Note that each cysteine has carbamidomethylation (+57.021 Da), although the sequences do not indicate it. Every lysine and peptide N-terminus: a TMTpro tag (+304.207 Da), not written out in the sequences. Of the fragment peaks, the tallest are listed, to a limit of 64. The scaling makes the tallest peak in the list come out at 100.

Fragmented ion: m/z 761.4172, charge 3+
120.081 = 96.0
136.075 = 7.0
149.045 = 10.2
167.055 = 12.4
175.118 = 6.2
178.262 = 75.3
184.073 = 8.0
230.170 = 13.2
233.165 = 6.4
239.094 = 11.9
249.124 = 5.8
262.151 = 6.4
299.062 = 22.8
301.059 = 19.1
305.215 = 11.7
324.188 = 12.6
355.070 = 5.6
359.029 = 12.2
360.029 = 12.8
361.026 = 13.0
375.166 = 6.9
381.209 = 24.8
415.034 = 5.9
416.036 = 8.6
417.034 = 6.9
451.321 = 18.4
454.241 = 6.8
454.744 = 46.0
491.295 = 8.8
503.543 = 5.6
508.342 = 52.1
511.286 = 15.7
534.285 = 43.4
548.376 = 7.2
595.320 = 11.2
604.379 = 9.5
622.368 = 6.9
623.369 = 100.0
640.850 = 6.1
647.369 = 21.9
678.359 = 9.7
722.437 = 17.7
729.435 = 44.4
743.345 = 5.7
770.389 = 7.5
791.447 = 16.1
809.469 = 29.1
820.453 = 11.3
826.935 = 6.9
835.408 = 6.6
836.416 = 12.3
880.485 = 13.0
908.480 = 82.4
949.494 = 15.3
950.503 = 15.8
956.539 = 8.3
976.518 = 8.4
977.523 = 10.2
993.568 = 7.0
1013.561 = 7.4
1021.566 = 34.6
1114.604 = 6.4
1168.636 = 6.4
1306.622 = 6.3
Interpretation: GGDINFLFTGFSVN(deam)GK
Posterior probability: 99%
PTMs: deamidation on N14 | Chemical formula: C93[13C]14H162N20[15N]4O30 | Monoisotopic mass: 2281.2240 Da | Intensity explained: 48% | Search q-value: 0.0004 | Precursor neutral mass: 2281.230 Da
Explained peaks: [(120.081, "imm. F"), (249.124, "int(FT)"), (305.215, "tag ion"), (451.321, "y1"), (508.342, "y2"), (534.285, "b3"), (623.369, "y3"), (647.369, "b4"), (722.437, "y4"), (809.469, "y5"), (880.485, "a6"), (908.480, "b6"), (956.539, "y6"), (993.568, "a7"), (1013.561, "y7"), (1021.566, "b7"), (1114.604, "y8"), (1168.636, "b8")]

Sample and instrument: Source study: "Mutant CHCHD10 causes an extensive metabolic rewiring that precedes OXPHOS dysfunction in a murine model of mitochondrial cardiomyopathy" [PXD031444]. The sample was obtained from Mus musculus. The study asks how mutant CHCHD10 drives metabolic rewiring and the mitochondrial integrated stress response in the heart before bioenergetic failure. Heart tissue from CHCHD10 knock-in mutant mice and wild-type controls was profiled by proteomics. Conditions of this sample: material: heart. Proteolysis was carried out with trypsin. Fragmentation: HCD; instrument: Orbitrap Fusion Lumos.